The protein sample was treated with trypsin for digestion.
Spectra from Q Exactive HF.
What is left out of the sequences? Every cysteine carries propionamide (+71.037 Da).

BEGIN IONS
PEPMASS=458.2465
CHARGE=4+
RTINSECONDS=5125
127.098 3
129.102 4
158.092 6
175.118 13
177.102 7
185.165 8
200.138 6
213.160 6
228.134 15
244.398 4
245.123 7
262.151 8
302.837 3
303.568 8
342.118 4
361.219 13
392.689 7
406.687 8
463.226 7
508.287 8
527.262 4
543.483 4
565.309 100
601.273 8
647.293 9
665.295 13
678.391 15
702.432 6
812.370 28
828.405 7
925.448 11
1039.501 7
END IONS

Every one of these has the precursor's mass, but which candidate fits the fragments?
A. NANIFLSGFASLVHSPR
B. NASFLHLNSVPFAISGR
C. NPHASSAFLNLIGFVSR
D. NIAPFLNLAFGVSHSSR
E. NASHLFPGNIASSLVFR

C fits best. Ion types: b and y; matched: 1 for A, 1 for B, 12 for C, 3 for D and 1 for E.

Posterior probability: 99%
Interpreted peaks:
* 565.309 = y5
* 812.370 = b8
* 678.391 = y6
* 228.134 = LN internal
* 665.295 = b7
* 361.219 = y3
* 175.118 = y1
* 925.448 = b9
* 647.293 = b7-H2O
* 262.151 = y2
* 508.287 = y4
* 406.687 = b8++
* 463.226 = b9++
* 245.123 = y2-NH3
* 1039.501 = b10
* 200.138 = LN-CO internal
* 158.092 = y1-NH3